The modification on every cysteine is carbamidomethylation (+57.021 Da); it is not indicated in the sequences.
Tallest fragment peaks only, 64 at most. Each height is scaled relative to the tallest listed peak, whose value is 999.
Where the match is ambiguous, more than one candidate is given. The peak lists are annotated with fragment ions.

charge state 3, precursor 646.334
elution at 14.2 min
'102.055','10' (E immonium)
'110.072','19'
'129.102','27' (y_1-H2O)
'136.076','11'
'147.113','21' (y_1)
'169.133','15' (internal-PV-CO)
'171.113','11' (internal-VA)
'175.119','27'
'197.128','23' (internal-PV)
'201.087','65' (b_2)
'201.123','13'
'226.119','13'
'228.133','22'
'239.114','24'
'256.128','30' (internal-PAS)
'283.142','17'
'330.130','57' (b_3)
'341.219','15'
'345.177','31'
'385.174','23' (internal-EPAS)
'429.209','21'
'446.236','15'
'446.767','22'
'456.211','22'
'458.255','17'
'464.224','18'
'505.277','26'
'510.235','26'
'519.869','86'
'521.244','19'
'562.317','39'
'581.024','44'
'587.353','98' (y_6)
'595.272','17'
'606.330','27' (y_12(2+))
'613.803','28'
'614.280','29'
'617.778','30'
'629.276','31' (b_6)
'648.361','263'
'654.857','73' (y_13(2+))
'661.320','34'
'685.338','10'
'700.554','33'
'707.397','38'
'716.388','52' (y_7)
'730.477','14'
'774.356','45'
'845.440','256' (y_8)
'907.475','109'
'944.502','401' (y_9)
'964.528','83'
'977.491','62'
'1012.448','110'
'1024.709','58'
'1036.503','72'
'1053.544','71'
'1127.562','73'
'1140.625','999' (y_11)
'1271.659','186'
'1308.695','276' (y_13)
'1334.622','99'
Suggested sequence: AEEVAEPAPVVEEPASGKK
Match probability: 99%
Bond coverage: 10 of 18

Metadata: Sample from Chlamydomonas reinhardtii. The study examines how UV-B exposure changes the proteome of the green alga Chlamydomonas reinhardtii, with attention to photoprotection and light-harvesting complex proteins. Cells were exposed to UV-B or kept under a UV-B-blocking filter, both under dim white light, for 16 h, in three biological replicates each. Conditions of this sample: material: cells, membrane-enriched pellet; treatment: control (UV-B blocked); time: 16 h; medium: High Salt Medium. Protease: trypsin. The spectra were recorded on Q Exactive HF.